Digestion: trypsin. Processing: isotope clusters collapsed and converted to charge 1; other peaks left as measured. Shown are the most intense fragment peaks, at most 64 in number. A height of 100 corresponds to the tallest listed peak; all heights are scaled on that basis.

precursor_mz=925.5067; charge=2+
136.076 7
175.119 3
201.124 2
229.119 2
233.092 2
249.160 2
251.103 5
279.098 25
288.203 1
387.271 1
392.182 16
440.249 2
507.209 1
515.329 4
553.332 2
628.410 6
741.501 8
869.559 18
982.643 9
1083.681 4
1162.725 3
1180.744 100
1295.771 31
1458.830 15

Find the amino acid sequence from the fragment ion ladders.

The precursor has m/z 925.5067 and charge 2+, which gives a neutral mass of 1848.999 Da.

y ladder, starting at 19.018 for water plus a proton, read from the C-terminus:
y1 175.119: +156.101 = R
y2 288.203: +113.084 = L/I
y3 387.271: +99.068 = V
y4 515.329: +128.058 = Q
y5 628.410: +113.081 = L/I
y6 741.501: +113.091 = L/I
y7 869.559: +128.058 = Q
y8 982.643: +113.084 = L/I
y9 1083.681: +101.038 = T
y10 1180.744: +97.063 = P
y11 1295.771: +115.027 = D
y12 1458.830: +163.059 = Y
Delta (MH+ - last y): 391.18 = a gap, left open

b series, read from the N-terminus, beginning at a proton (1.007):
b2 279.098: +278.091 = a gap that fits D + Y, or F + M, or M + M(+15.99) (order open)
b3 392.182: +113.084 = L/I

These singly charged ions give only part of the sequence: [278.091 Da]LYDPTLQLLQVLR. Read L as L or I.

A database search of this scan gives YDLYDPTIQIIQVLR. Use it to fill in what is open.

YD weighs 278.090, for the gap of 278.091.
Peptide mass: 1848.999 Da (calculated).

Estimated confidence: 0.99
Annotated peaks:
m/z 1180.74: y10
m/z 1295.77: y11
m/z 279.10: b2
m/z 869.56: y7
m/z 392.18: b3
m/z 1458.83: y12
m/z 982.64: y8
m/z 741.50: y6
m/z 136.08: Y immonium
m/z 628.41: y5
m/z 251.10: a2
m/z 515.33: y4
m/z 1083.68: y9
m/z 1162.73: y10-H2O
m/z 175.12: y1
m/z 229.12: int. DL
m/z 440.25: int. PTIQ
m/z 201.12: int. DL-CO
m/z 553.33: int. PTIQI
m/z 288.20: y2
m/z 387.27: y3
m/z 507.21: int. DLYD